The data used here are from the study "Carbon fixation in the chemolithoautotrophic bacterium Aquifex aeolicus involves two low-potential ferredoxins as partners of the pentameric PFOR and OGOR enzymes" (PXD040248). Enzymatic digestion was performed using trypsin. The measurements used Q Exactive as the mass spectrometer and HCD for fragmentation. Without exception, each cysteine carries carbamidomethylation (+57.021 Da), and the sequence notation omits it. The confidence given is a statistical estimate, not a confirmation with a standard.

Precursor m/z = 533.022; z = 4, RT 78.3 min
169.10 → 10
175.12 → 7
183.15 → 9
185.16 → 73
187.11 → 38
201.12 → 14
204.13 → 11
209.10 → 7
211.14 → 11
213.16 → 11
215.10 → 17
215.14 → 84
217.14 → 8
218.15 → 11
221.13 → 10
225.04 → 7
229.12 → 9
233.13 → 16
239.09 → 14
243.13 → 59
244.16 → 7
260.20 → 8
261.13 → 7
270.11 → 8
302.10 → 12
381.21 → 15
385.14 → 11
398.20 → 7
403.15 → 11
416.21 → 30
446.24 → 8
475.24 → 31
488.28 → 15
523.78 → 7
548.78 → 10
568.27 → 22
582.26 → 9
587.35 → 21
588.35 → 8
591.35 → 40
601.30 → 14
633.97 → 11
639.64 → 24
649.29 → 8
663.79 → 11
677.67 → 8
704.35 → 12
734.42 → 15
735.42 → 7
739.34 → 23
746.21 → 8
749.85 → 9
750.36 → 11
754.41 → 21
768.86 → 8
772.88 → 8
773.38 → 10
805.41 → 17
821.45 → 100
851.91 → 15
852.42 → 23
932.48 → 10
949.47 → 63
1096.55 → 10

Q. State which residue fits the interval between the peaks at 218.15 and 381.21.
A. The observed gap, 163.06, agrees with the residue mass of tyrosine (Y), 163.06.

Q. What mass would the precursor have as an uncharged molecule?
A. Neutral mass = 4 × (m/z − 1.00728) = 2128.059 Da.

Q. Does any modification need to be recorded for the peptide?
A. No.

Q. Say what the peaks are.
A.
m/z 185.16: a2
m/z 591.35: y5
m/z 639.64: y17 3+
m/z 852.42: y15 2+ M+1
m/z 568.27: y15 3+
m/z 754.41: y6
m/z 851.91: y15 2+
m/z 381.21: y3
m/z 201.12: y2-NH3
m/z 601.30: y16 3+
m/z 704.35: y12 2+
m/z 218.15: y2
m/z 213.16: b2
m/z 773.38: y13 2+ M+1
m/z 446.24: y7 2+
m/z 772.88: y13 2+

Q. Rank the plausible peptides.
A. VIDVGTHAQESTHYPIYAK - confident, 99%

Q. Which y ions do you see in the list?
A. y2, y3, y5, y6, y7, y12, y13, y15, y16 and y17.

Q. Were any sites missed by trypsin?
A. No site was missed.

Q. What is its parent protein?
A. Ribose 5-phosphate isomerase B (rpiB, O67211), residues 29 to 47.

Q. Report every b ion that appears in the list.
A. b2.